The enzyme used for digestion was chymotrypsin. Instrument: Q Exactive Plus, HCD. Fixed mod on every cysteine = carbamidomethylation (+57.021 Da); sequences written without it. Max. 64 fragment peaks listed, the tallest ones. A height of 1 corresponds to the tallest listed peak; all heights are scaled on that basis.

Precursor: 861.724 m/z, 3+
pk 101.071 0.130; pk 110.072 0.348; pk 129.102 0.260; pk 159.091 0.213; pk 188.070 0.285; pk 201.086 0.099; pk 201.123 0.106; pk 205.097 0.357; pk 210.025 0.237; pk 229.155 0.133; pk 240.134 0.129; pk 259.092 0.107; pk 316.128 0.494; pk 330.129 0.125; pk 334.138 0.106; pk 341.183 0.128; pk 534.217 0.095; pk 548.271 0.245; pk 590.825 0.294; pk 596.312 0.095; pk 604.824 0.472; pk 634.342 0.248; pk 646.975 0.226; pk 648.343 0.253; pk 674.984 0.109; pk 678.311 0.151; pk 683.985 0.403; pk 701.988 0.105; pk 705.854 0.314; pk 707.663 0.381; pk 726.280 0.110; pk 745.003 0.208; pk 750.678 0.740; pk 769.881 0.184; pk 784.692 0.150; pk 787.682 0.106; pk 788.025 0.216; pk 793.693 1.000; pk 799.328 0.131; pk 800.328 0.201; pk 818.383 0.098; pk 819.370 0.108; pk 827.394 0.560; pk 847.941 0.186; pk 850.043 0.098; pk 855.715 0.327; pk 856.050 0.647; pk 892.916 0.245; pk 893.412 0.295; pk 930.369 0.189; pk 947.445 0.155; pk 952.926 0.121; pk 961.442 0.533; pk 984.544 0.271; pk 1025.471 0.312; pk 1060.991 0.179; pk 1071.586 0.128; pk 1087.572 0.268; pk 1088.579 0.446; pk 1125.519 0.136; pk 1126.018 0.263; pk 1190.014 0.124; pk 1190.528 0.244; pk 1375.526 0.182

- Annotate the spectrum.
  {"205.10": "y1", "334.14": "y2", "534.22": "y4", "799.33": "y6", "930.37": "y7", "1375.53": "y11", "984.54": "b8", "1071.59": "b9", "604.82": "b10(2+)", "648.34": "b11(2+)", "705.85": "b12(2+)", "769.88": "b13(2+)", "827.39": "b14(2+)", "892.92": "b15(2+)", "961.44": "b16(2+)", "1025.47": "b17(2+)", "1060.99": "b18(2+)", "1125.52": "b19(2+)", "1190.01": "b20(2+)", "316.13": "y2-H2O", "240.13": "b2-H2O", "596.31": "b10-NH3(2+)", "818.38": "b14-H2O(2+)", "952.93": "b16-NH3(2+)", "855.72": "p-H2O(3+)", "856.05": "p-NH3(3+)", "201.09": "internal-AE", "259.09": "internal-EE", "330.13": "internal-AEE", "101.07": "Q immonium", "110.07": "H immonium", "159.09": "W immonium", "893.41": "b15(2+) M+1", "1126.02": "b19(2+) M+1"}

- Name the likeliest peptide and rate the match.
  * KEIRSQLESHSDQN[+0.9840]MHQAEEW: 98%